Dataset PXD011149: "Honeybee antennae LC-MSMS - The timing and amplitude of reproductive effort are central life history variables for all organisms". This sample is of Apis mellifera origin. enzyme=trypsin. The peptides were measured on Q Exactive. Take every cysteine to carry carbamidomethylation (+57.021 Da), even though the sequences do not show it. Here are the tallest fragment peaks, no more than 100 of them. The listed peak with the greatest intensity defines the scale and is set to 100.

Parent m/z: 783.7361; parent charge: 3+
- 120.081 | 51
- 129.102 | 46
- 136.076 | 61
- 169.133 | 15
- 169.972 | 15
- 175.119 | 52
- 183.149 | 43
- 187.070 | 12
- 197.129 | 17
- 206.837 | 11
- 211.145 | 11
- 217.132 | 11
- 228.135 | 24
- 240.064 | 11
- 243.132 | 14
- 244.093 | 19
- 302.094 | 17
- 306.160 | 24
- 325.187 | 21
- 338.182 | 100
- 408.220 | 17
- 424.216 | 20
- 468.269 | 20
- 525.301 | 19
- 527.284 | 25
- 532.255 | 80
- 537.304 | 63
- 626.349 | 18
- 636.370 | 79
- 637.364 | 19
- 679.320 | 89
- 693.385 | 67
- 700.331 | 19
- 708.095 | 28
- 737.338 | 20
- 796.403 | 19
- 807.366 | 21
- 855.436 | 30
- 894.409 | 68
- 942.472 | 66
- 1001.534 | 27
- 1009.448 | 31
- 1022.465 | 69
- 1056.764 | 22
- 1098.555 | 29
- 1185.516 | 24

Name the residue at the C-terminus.
Arginine (R)

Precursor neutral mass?
The neutral mass is 2348.186 Da, from (m/z − 1.00728) × 3.

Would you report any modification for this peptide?
No, none to report.

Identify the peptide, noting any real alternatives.
LADQVLVPLNTYQSQFPEMR
Estimated probability: 0.99

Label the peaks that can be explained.
175.119	y1
306.160	y2
532.255	y4
679.320	y5
807.366	y6
894.409	y7
1022.465	y8
1185.516	y9
855.436	y14^2
527.284	b5
325.187	int PLN
120.081	imm. F
136.076	imm. Y